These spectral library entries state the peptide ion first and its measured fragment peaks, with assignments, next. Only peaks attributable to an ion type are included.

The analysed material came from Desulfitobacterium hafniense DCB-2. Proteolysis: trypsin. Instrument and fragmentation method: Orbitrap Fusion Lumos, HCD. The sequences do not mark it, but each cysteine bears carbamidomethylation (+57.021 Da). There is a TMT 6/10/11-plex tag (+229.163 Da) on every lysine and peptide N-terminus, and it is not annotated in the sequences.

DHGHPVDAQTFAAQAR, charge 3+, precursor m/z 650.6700
101.072, 46 imm. Q
110.072, 570 imm. H
120.082, 73 imm. F
158.094, 82 y1-NH3
167.094, 154 int HG-CO
169.135, 565 int PV-CO
175.121, 240 y1
195.089, 58 int HG
197.130, 108 int PV
200.105, 109 int AQ
229.131, 63 y2-NH3
230.172, 217 cleaved tag
235.121, 55 int HP
246.158, 53 y2
271.143, 53 int AAQ
312.158, 436 int PVD
320.163, 50 int TFA
338.675, 391 b4^2
345.200, 519 b1
357.191, 53 y3-NH3
374.218, 47 y3
383.196, 83 int PVDA
387.202, 90 b5^2
436.737, 45 b6^2
445.256, 109 y4
454.266, 197 a2
482.261, 407 b2
494.251, 204 b7^2
511.287, 103 a3
516.293, 214 y5
521.271, 63 b3-H2O
529.769, 56 b8^2
539.283, 999 b3
635.318, 48 b10-H2O^2
648.347, 636 a4
663.363, 258 y6
676.342, 722 b4
764.411, 400 y7
875.445, 100 y8-NH3
892.471, 209 y8
946.482, 66 y9-NH3
963.508, 512 y9
1060.525, 46 y10-H2O
1061.513, 89 y10-NH3
1078.536, 633 y10
1177.604, 157 y11
1274.657, 255 y12
P(correct): 99%